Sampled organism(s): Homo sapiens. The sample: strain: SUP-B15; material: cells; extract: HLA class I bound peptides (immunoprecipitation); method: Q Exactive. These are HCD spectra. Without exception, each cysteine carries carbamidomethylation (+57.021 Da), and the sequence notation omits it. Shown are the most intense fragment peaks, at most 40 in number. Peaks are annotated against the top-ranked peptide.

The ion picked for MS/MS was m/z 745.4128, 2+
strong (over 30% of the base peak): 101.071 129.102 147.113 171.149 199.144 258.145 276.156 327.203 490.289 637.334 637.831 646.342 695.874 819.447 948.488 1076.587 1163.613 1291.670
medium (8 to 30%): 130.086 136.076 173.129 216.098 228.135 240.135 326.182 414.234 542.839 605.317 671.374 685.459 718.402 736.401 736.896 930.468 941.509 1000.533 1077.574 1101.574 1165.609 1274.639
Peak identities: 147.113 (y1 +K), 276.156 (y2 +E), 490.289 (y4 +TL), 605.317 (y5 +D), 718.402 (y6 +L), 819.447 (y7 +T), 948.488 (y8 +E), 1076.587 (y9 +K), 1163.613 (y10 +S), 1291.670 (y11 +Q), 646.342 (y11^2), 695.874 (y12^2 +V), 199.144 (b2 +VV), 327.203 (b3 +Q), 414.234 (b4 +S), 671.374 (b6 +KE), 1000.533 (b9 +TLD), 1101.574 (b10 +T), 129.102 (y1-18), 130.086 (y1-17), 258.145 (y2-18), 1274.639 (y11-17), 637.334 (y11-18^2), 637.831 (y11-17^2), 171.149 (a2), 736.401 (parent-18^2), 736.896 (parent-17^2), 216.098 (internal QS), 228.135 (internal VQ), 101.071 (immonium Q)
Potential peptides:
1. VVQSKETLDTLEK 99%
Formula: C64H112N16O24
Calculated mass: 1488.8035 Da
Explained intensity: 90%
Bond coverage: 12 of 12
Protein match: Nardilysin (NRDC, O43847)
Position in protein: 382-394
Organism: Homo sapiens
Residues whose order the peaks leave open: none